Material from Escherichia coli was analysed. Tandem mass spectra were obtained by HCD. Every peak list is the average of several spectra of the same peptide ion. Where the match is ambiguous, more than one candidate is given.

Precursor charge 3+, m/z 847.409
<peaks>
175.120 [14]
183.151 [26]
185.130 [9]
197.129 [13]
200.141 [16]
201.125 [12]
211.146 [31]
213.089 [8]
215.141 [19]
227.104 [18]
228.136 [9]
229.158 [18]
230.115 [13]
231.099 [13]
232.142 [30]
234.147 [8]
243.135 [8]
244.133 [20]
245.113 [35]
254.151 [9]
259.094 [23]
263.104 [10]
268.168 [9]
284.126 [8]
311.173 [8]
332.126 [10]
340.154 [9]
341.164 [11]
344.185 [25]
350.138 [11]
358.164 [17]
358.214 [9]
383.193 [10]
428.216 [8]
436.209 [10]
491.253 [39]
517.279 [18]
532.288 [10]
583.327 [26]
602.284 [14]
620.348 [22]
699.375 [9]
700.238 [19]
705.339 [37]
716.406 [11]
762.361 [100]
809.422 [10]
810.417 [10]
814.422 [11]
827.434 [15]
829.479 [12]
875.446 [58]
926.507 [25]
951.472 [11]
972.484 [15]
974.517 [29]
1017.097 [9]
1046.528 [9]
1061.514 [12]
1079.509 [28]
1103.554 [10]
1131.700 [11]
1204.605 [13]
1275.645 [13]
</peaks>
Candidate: FDSLFSGDPIWATEVIGGMGLDGR (99%)
Chemical formula: C114H170N28O36S | Matched intensity: 37% | Cleavages seen: 13 of 23 | From protein: PFL-like enzyme TdcE (tdcE, P42632) | Taxon: Escherichia coli | Stretches of unproven order: F1-D2, L4-I10, G18-M19, G20-D22
Marked peaks: 175.120 [y1]; 232.142 [y2]; 517.279 [y5]; 705.339 [y7]; 762.361 [y8]; 875.446 [y9]; 974.517 [y10]; 1103.554 [y11]; 1204.605 [y12]; 1275.645 [y13]; 263.104 [b2]; 350.138 [b3]; 1079.509 [b10]; 827.434 [y16-H2O++]; 332.126 [b3-H2O]; 228.136 [internal IGG]; 383.193 [internal GDPI]